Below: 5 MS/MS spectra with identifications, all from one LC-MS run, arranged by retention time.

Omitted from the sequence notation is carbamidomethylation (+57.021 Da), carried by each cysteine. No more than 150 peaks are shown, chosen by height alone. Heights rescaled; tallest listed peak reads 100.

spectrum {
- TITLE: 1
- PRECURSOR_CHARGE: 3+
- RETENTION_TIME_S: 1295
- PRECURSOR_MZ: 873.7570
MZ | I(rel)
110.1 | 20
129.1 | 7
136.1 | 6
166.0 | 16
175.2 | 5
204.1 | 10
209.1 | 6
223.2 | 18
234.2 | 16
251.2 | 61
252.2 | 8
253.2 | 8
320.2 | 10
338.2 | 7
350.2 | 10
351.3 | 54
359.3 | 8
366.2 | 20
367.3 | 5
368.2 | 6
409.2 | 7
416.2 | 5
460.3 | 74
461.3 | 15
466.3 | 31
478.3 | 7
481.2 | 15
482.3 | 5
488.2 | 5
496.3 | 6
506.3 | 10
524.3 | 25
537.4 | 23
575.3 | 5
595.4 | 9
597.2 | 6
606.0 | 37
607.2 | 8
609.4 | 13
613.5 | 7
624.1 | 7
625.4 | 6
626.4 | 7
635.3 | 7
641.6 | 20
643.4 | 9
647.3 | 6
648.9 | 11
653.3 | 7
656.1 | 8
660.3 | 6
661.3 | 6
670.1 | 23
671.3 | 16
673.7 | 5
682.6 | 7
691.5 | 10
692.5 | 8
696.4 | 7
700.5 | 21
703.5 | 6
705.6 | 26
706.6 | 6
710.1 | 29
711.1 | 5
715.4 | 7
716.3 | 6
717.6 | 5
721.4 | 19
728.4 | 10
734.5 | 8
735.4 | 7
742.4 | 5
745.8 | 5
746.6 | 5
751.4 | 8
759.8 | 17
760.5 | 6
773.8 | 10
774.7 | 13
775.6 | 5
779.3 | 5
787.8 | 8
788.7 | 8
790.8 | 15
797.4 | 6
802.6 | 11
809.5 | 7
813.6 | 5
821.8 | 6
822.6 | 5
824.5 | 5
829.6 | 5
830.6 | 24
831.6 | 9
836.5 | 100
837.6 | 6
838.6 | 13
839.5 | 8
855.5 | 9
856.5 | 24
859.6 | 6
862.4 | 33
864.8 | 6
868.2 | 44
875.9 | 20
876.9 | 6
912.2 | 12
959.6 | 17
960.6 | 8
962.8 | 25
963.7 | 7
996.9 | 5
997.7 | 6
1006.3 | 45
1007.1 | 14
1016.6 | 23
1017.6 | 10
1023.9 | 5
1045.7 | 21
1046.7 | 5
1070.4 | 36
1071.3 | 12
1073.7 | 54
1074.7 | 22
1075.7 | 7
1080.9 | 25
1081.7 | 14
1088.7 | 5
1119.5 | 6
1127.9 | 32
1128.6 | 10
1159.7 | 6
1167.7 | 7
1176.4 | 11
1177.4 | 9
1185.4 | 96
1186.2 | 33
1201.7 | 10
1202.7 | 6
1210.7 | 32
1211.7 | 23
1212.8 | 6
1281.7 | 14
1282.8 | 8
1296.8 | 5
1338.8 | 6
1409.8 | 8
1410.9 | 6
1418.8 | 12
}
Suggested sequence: LHDDKSTFTGVHAHGGPSTVDTPSR
Estimated confidence: firm
Close rivals: none in contention
Mods: none
Organism: Toxoplasma gondii
Annotated peaks:
mz,ion
836.5,y24^3
1185.4,y23^2
460.3,y4
251.2,b2
1073.7,y11
1006.3,y20^2
868.2,p-H2O^3
606.0,y12^2
1070.4,y21^2
862.4,y8
1210.7,y12
1127.9,y22^2
710.1,y14^2
705.6,b13^2
1080.9,b21^2
962.8,y19^2
537.4,y11^2
1016.6,y10
670.1,b12^2
1211.7,y12 iso1
1074.7,y11 iso1
1045.7,b9
641.6,y13^2
366.2,b3
110.1,imm. H
223.2,a2
759.8,y15^2
959.6,y9
481.2,b4
461.3,y4 iso1
1281.7,y13
609.4,b5
838.6,y17^2
912.2,y18^2
1418.8,y14
802.6,b15^2
773.8,b14^2
1017.6,y10 iso1
1201.7,b11
359.3,y3
1282.8,y13 iso1
960.6,y9 iso1
1409.8,b13
696.4,b6
1202.7,b11 iso1
797.4,b7
1338.8,b12
1410.9,b13 iso1
482.3,b4 iso1
1046.7,b9 iso1
175.2,y1
575.3,y5
367.3,b3 iso1

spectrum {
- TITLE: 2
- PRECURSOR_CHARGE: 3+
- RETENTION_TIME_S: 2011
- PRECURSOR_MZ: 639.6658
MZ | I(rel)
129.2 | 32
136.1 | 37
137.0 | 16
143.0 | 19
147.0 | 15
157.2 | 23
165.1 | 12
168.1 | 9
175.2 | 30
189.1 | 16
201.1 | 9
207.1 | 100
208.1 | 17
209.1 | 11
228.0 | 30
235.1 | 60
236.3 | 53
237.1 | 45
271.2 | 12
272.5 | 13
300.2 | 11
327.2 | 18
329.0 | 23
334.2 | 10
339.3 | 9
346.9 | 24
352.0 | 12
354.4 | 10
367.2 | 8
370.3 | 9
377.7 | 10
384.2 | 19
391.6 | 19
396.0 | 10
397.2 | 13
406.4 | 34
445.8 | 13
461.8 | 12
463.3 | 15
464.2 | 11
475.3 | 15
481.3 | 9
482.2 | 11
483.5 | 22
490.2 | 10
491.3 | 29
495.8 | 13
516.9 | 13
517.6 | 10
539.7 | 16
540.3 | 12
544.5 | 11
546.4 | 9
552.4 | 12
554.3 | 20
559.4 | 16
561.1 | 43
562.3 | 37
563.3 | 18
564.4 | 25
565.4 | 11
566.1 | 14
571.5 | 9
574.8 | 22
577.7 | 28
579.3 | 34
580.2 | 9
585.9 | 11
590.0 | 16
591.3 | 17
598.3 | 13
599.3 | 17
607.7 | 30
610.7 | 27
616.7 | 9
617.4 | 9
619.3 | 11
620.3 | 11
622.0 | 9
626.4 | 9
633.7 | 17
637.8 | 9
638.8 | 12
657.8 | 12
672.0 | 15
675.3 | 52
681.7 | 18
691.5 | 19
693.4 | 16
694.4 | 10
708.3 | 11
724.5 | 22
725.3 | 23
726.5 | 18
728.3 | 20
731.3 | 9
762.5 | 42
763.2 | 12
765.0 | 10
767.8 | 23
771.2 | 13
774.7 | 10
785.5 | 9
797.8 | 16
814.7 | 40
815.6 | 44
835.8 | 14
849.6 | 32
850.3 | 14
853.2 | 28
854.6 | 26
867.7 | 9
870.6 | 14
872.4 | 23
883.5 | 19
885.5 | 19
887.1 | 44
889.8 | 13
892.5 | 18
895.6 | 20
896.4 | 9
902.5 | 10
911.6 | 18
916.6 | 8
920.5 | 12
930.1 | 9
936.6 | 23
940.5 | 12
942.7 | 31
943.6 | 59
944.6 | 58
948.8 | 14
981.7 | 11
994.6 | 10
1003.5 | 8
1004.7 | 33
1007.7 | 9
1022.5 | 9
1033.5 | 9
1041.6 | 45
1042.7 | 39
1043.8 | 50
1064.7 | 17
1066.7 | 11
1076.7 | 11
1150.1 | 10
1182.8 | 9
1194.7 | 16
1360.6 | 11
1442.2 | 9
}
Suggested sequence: KPGTVGLAEGASSSLSYHR
Estimated confidence: firm
Close rivals: none in contention
Mods: none
Organism: Toxoplasma gondii
Annotated peaks:
mz,ion
675.3,y5
762.5,y6
136.1,imm. Y
849.6,y7
175.2,y1
491.3,b11^2
767.8,y15^2
936.6,y8
724.5,b8
384.2,b4
1064.7,y10
475.3,y3
540.3,b6
981.7,b11
622.0,b14^2
1007.7,y9

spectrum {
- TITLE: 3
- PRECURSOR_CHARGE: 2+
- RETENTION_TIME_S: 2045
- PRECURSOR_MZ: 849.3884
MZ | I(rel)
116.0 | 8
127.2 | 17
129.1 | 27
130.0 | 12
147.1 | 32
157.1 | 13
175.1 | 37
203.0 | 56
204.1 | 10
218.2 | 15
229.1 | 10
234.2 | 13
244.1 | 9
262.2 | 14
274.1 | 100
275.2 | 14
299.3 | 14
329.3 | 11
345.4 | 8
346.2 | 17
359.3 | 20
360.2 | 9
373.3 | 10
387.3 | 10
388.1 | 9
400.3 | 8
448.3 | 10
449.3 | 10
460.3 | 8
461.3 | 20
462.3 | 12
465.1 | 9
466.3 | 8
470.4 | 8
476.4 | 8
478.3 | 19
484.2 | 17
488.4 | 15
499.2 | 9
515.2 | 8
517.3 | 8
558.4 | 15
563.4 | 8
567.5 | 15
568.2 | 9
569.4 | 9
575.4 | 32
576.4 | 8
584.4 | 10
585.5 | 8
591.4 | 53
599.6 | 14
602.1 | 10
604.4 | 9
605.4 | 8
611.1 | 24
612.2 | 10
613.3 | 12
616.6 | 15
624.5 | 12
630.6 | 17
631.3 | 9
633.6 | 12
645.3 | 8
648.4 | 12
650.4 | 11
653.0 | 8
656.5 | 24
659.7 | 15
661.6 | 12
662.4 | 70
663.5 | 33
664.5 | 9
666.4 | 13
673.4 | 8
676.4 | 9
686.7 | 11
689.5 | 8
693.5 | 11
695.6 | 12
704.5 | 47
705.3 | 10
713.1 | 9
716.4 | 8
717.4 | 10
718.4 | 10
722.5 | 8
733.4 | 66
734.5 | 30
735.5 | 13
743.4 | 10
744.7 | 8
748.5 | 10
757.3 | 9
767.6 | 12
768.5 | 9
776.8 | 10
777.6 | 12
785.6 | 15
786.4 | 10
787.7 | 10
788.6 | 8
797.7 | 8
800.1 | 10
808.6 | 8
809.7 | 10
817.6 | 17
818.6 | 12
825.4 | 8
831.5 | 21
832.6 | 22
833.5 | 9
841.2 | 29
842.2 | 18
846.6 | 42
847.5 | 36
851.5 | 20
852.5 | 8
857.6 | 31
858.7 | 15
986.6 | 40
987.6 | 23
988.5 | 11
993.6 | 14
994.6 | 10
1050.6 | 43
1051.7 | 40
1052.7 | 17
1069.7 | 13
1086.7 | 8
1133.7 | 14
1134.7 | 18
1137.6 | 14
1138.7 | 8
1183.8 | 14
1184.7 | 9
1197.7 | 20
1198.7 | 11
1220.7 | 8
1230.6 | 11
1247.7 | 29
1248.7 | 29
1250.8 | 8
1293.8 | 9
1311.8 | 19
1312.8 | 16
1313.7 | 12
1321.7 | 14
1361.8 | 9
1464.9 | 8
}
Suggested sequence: AMALNM[Oxidation]GM[Oxidation]LASNDQAK
Estimated confidence: firm
Close rivals: none in contention
Mods: oxidation on M6 and oxidation on M8
Organism: Toxoplasma gondii
Annotated peaks:
mz,ion
274.1,b3
662.4,y6
733.4,y7
203.0,b2
1050.6,y10
846.6,y8
175.1,a2
663.5,y6 iso1
575.4,y5
147.1,y1
734.5,y7 iso1
129.1,y1-H2O
461.3,y4
359.3,a4
1197.7,y11
1311.8,y12
346.2,y3
484.2,b5-NH3
1312.8,y12 iso1
218.2,y2
993.6,y9
648.4,b6
1198.7,y11 iso1
994.6,y9 iso1
387.3,b4
631.3,b6-NH3
576.4,y5 iso1
1220.7,b12-NH3
645.3,y6-NH3

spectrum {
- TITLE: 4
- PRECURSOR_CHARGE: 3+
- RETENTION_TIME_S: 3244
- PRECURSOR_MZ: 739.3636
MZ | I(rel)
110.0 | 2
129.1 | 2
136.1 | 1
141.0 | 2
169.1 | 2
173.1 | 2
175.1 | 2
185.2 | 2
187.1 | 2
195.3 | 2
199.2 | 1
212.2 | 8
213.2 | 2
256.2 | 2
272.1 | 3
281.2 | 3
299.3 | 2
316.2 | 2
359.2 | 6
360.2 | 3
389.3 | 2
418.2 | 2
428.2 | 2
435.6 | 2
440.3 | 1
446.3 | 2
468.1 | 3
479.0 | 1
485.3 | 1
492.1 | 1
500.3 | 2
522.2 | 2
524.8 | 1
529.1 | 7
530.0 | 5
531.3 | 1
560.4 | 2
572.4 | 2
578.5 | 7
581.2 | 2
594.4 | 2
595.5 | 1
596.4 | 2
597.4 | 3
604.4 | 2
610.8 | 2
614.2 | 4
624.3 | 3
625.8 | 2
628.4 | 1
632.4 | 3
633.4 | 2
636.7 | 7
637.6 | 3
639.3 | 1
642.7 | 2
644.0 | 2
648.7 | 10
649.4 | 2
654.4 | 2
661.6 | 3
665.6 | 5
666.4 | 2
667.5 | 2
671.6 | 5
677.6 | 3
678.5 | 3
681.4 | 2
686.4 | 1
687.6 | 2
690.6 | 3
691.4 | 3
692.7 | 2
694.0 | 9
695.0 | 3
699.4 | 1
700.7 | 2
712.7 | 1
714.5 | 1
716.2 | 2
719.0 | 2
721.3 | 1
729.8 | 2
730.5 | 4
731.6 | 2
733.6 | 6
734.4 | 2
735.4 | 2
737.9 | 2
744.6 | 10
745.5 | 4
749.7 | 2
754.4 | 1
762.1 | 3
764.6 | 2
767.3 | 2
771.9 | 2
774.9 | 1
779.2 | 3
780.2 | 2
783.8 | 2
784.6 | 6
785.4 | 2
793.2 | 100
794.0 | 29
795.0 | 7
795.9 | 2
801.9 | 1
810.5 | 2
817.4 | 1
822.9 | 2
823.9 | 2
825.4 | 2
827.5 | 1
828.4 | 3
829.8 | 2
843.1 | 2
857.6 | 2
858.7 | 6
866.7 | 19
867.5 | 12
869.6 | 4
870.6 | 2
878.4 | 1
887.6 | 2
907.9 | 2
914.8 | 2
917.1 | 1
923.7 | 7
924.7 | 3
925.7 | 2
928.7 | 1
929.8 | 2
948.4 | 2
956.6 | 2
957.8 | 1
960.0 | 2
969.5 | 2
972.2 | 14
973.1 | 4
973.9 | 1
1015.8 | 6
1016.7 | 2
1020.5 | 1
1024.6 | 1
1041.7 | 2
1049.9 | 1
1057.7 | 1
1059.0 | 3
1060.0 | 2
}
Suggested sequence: VSSPNFPTGGPPEASFSERPR
Estimated confidence: firm
Close rivals: none in contention
Mods: none
Organism: Toxoplasma gondii
Annotated peaks:
mz,ion
793.2,y15^2
866.7,y16^2
972.2,y18^2
648.7,y18^3
744.6,y14^2
694.0,y13^2
1059.0,y20^2
632.4,b6
272.1,y2
187.1,b2
428.2,y3
633.4,b6 iso1

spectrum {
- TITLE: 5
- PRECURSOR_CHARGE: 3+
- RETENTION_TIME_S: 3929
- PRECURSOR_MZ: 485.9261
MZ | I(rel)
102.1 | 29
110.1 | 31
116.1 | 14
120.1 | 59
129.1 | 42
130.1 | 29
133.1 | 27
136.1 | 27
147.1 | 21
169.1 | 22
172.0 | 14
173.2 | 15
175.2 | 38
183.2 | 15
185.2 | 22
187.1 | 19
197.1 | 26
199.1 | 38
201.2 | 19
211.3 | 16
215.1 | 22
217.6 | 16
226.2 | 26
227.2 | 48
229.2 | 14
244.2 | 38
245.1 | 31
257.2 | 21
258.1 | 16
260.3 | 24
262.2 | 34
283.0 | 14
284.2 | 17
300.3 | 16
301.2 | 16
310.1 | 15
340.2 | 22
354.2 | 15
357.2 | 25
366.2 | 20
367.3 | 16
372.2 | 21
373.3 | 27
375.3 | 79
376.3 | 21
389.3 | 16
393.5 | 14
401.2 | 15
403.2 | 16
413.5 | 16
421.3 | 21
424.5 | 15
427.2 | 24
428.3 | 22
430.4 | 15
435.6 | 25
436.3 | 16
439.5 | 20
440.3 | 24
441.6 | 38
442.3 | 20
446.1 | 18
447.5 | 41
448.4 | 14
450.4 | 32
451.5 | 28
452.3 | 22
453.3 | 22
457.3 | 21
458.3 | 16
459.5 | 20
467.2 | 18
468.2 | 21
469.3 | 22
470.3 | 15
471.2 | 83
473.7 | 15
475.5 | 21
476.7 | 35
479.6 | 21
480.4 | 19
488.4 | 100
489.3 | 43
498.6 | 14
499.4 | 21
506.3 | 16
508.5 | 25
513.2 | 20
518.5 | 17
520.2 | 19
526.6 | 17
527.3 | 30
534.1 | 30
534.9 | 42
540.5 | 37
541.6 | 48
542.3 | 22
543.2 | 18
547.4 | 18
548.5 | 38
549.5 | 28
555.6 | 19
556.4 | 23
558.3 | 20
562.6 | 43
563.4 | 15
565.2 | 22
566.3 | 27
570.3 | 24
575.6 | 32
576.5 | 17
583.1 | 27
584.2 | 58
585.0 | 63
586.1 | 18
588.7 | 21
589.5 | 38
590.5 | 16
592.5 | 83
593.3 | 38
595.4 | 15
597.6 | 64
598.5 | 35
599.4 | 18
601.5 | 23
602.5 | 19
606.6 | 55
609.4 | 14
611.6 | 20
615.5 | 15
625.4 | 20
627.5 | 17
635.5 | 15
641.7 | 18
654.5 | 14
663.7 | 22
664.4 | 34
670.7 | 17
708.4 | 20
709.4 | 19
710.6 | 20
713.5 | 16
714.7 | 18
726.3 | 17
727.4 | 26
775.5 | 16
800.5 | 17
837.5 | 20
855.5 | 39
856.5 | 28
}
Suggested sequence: EVHSLCELLISR
Estimated confidence: firm
Close rivals: none in contention
Mods: only the fixed ones
Organism: Toxoplasma gondii
Annotated peaks:
mz,ion
488.4,y4
375.3,y3
541.6,b9^2
227.2,b4^2
489.3,y4 iso1
855.5,b7
175.2,y1
262.2,y2
110.1,imm. H
566.3,b5
601.5,y5
453.3,b4
376.3,y3 iso1
366.2,b3
726.3,b6
229.2,b2

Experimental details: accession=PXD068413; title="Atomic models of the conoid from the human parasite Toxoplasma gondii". The sample originates from Toxoplasma gondii. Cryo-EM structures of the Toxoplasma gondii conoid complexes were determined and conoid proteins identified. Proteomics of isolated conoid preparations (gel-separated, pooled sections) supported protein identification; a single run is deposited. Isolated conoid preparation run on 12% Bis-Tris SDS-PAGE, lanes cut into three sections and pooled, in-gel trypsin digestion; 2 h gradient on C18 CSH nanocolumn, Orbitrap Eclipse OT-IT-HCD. Digestion: trypsin. MS/MS acquired on Orbitrap Eclipse. Fragment tolerance: 0.5 m/z.